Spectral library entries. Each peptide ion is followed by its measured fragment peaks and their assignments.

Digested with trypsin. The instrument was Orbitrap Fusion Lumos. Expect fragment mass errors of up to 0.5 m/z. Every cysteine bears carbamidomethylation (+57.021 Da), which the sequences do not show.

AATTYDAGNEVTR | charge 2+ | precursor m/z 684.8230
175.08 [0.04] [y1]; 185.19 [0.03]; 199.14 [0.02]; 203.17 [0.03]; 226.21 [0.04] [b3-H2O]; 237.28 [0.03];
244.27 [0.05] [b3]; 256.13 [0.01]; 276.27 [0.04] [y2]; 282.15 [0.02]; 299.19 [0.03]; 309.18 [0.04];
327.23 [0.12] [b4-H2O]; 345.25 [0.02] [b4]; 348.19 [0.02]; 375.28 [0.04] [y3]; 380.19 [0.03]; 419.26 [0.01];
445.21 [0.03]; 462.41 [0.02]; 463.29 [0.03]; 472.25 [0.04]; 480.28 [0.02]; 481.28 [0.03];
490.27 [0.04] [b5-H2O]; 504.28 [0.05] [y4]; 508.31 [0.01] [b5]; 512.89 [0.05] [y9^2+]; 534.24 [0.02]; 552.25 [0.01];
554.44 [0.02]; 563.43 [0.02]; 574.34 [0.02]; 582.94 [0.04]; 587.31 [0.03]; 596.02 [0.13];
605.15 [0.08]; 614.09 [0.02]; 618.39 [0.08] [y5]; 622.57 [0.02]; 623.42 [0.02] [b6]; 631.51 [0.02];
636.40 [0.01]; 640.54 [0.03]; 645.24 [0.02]; 649.34 [0.01]; 654.21 [0.02]; 657.68 [0.03];
658.39 [0.04] [y6-NH3]; 667.07 [0.08]; 675.41 [0.46] [y6]; 729.39 [0.01]; 746.40 [0.52] [y7]; 843.45 [0.01] [y8-H2O];
844.45 [0.04] [y8-NH3]; 861.44 [1.00] [y8]; 1006.63 [0.01]; 1007.54 [0.03] [y9-NH3]; 1024.51 [0.99] [y9]; 1107.60 [0.04] [y10-H2O];
1125.58 [0.49] [y10]; 1190.59 [0.02]; 1208.63 [0.01] [y11-H2O]; 1226.63 [0.15] [y11]
ID confidence: high

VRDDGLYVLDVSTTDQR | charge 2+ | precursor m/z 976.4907
175.24 [0.05] [y1]; 239.25 [0.03] [b2-NH3]; 269.19 [0.04]; 286.23 [0.03] [y2-NH3]; 303.29 [0.46] [y2]; 371.31 [0.03] [b3];
414.30 [0.03]; 486.32 [0.28] [b4]; 611.40 [0.04]; 656.49 [0.04] [b6]; 685.66 [0.03]; 707.41 [0.05] [y6];
802.42 [0.04] [b7-NH3]; 806.47 [0.34] [y7]; 819.55 [0.05] [b7]; 834.48 [0.03]; 884.55 [0.04]; 889.44 [0.05];
901.46 [0.03] [b8-NH3]; 918.63 [0.10] [b8]; 921.55 [0.09] [y8]; 927.23 [0.04] [y16^2+]; 931.73 [0.04]; 936.61 [0.05];
959.54 [0.05]; 967.78 [0.30] [precursor-H2O^2+]; 971.74 [0.05]; 989.27 [0.05]; 998.06 [0.05]; 1003.53 [0.04] [a9];
1014.53 [0.04] [b9-NH3]; 1031.62 [0.09] [b9]; 1034.56 [0.12] [y9]; 1048.67 [0.04]; 1062.76 [0.04]; 1110.77 [0.03];
1126.42 [0.03]; 1133.62 [0.10] [y10]; 1136.00 [0.08]; 1146.64 [0.58] [b10]; 1163.60 [0.04]; 1209.76 [0.05];
1213.73 [0.03]; 1245.70 [0.08] [b11]; 1264.79 [0.04]; 1274.27 [0.08]; 1296.76 [0.12] [y11]; 1314.82 [0.03] [b12-H2O];
1322.83 [0.06]; 1331.86 [0.18]; 1352.78 [0.03]; 1387.86 [0.05]; 1397.37 [0.12]; 1433.75 [0.04] [b13];
1466.80 [0.41] [y13]; 1534.84 [0.04] [b14]; 1551.88 [0.04]; 1577.99 [0.04]; 1581.82 [0.08] [y14]; 1605.80 [0.04];
1631.89 [0.05] [b15-H2O]; 1649.86 [1.00] [b15]; 1696.83 [0.09] [y15]; 1777.90 [0.05] [b16]
ID confidence: high

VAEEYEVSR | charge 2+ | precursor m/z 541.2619
171.15 [0.15] [b2]; 175.14 [0.03] [y1]; 199.17 [0.02]; 201.15 [0.04]; 216.24 [0.07]; 259.18 [0.04];
262.19 [0.07] [y2]; 272.25 [0.03] [a3]; 293.21 [0.02]; 300.25 [0.05] [b3]; 304.22 [0.05]; 313.21 [0.03];
327.32 [0.04]; 330.18 [0.03]; 331.26 [0.09]; 361.33 [0.10] [y3]; 385.30 [0.04]; 398.37 [0.02];
401.37 [0.02]; 404.24 [0.03]; 416.33 [0.03]; 429.26 [0.03] [b4]; 433.19 [0.02]; 444.32 [0.05];
447.45 [0.03]; 472.32 [0.02] [y4-H2O]; 473.48 [0.03]; 482.77 [0.03]; 488.58 [0.02]; 490.40 [0.18] [y4];
497.30 [0.07]; 498.02 [0.03]; 501.41 [0.02]; 502.44 [0.04]; 505.92 [0.02]; 514.90 [0.02];
523.44 [0.02]; 531.70 [0.07]; 533.10 [0.06]; 552.50 [0.08]; 574.28 [0.04] [b5-H2O]; 580.37 [0.05];
609.24 [0.02]; 619.37 [0.02]; 636.61 [0.02]; 637.33 [0.34]; 648.40 [0.02]; 653.38 [0.44] [y5];
666.44 [0.02]; 721.43 [0.02] [b6]; 732.51 [0.02]; 750.45 [0.27]; 764.41 [0.05] [y6-H2O]; 782.42 [0.50] [y6];
802.41 [0.02] [b7-H2O]; 848.41 [0.02]; 852.39 [0.03]; 865.42 [0.79]; 867.39 [0.03]; 875.49 [0.02];
893.45 [0.11] [y7-H2O]; 911.45 [1.00] [y7]; 964.53 [0.03] [y8-H2O]; 982.47 [0.66] [y8]
ID confidence: high

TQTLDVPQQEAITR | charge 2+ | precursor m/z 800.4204
175.12 [0.01] [y1]; 195.03 [0.01]; 212.14 [0.01]; 215.15 [0.01]; 230.18 [0.08] [b2]; 258.17 [0.01];
276.21 [0.01] [y2]; 313.22 [0.03] [b3-H2O]; 314.27 [0.01]; 330.24 [0.03]; 331.31 [0.05] [b3]; 373.27 [0.01];
411.29 [0.01]; 426.21 [0.03] [b4-H2O]; 428.29 [0.01]; 429.33 [0.02]; 440.32 [0.01]; 460.34 [0.03] [y4];
471.92 [0.04] [y8^2+]; 510.26 [0.02]; 524.30 [0.02]; 527.23 [0.02]; 530.39 [0.01]; 541.42 [0.05] [b5-H2O];
554.26 [0.01]; 559.28 [0.07] [b5]; 589.24 [0.02]; 613.35 [0.01]; 622.44 [0.02]; 630.41 [0.01];
635.32 [0.01]; 640.35 [0.04] [b6-H2O]; 658.44 [0.03] [b6]; 717.47 [0.02] [y6]; 724.45 [0.01]; 732.42 [0.01];
749.15 [0.01]; 760.15 [0.01]; 791.31 [0.02]; 845.48 [0.03] [y7]; 924.63 [0.01]; 925.61 [0.02] [y8-NH3];
942.55 [1.00] [y8]; 1033.86 [0.02]; 1041.60 [0.18] [y9]; 1156.63 [0.30] [y10]; 1269.75 [0.18] [y11]; 1352.81 [0.02];
1370.78 [0.32] [y12]
ID confidence: high

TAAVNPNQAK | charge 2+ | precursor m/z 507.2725
171.10 [0.06]; 173.09 [0.24] [b2]; 244.11 [0.28] [b3]; 315.31 [0.08]; 336.29 [0.07]; 343.23 [0.06] [b4];
346.21 [0.05] [y3]; 357.83 [0.05]; 372.82 [0.05]; 392.35 [0.05]; 395.02 [0.05]; 401.09 [0.07];
403.95 [0.06]; 407.05 [0.05]; 408.91 [0.06]; 411.46 [0.11]; 413.21 [0.09]; 416.89 [0.06];
418.22 [0.06]; 419.14 [0.09]; 420.95 [0.12]; 424.57 [0.07]; 432.67 [0.06]; 435.43 [0.05];
436.55 [0.06]; 440.52 [0.06]; 441.56 [0.08]; 445.96 [0.06]; 451.76 [0.06]; 454.00 [0.07];
454.96 [0.14]; 457.02 [0.10] [y9^2+]; 460.47 [0.05]; 461.47 [0.09]; 466.87 [0.08]; 467.85 [0.12];
469.33 [0.06]; 471.84 [0.10]; 474.40 [0.08]; 476.43 [0.09]; 477.48 [0.06]; 478.93 [0.06];
483.44 [0.06]; 488.99 [0.12]; 489.94 [0.19]; 497.98 [0.24]; 501.25 [0.07]; 525.18 [0.08];
540.31 [0.07] [y5-NH3]; 553.63 [0.05]; 557.33 [0.71] [y5]; 560.59 [0.05]; 569.64 [0.12]; 572.99 [0.06];
653.36 [0.05] [y6-H2O]; 654.30 [0.13] [y6-NH3]; 665.78 [0.07]; 671.40 [1.00] [y6]; 682.45 [0.08]; 694.62 [0.05];
703.59 [0.05]; 770.40 [0.50] [y7]; 841.48 [0.86] [y8]; 912.47 [0.06] [y9]
ID confidence: high